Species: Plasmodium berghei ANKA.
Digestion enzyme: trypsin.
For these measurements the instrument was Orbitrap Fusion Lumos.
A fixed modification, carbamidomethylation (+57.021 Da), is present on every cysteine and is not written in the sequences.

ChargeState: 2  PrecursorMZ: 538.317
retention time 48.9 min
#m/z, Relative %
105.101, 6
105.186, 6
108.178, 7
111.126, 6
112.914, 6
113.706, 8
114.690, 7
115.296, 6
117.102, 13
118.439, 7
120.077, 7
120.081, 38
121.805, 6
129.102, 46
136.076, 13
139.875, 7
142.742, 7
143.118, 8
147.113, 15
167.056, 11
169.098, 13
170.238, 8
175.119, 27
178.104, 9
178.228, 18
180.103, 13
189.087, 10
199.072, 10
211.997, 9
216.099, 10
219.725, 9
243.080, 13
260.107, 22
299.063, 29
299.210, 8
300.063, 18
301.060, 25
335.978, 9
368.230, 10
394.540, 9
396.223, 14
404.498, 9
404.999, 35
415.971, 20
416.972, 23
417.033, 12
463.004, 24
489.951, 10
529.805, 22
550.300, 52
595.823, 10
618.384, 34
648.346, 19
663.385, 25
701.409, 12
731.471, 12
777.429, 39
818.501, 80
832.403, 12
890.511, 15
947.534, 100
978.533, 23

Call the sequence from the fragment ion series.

The precursor sits at m/z 538.317 with charge 2+, so the neutral mass is 1074.619 Da.

Stepping through the y ions from the C-terminus, beginning from water plus a proton (19.018):
y1 175.119: +156.101 = R
y? 550.300: +375.181 = residues not identified by this step
y? 663.385: +113.085 = L/I
y? 777.429: +114.044 = N
y? 890.511: +113.082 = L/I
y? 947.534: +57.023 = G
Delta mass, final y ion to intact peptide (MH+): 128.09 = K

These steps get as far as KGLNL[gap 375.181]R, leaving the gaps open. L stands for leucine or isoleucine, which have the same mass.

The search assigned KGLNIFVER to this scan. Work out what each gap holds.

FVE weighs 375.179, for the gap of 375.181.
Whole peptide: calculated 1074.619 Da, measured 1074.619.

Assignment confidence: 99%
Fragment annotation: 120.08 (imm(F)), 169.10 (b2-NH3), 175.12 (y1), 299.21 (b3), 396.22 (b4-NH3), 529.81 (precursor-NH3(2+)), 550.30 (y4), 663.39 (y5), 777.43 (y6), 890.51 (y7), 947.53 (y8)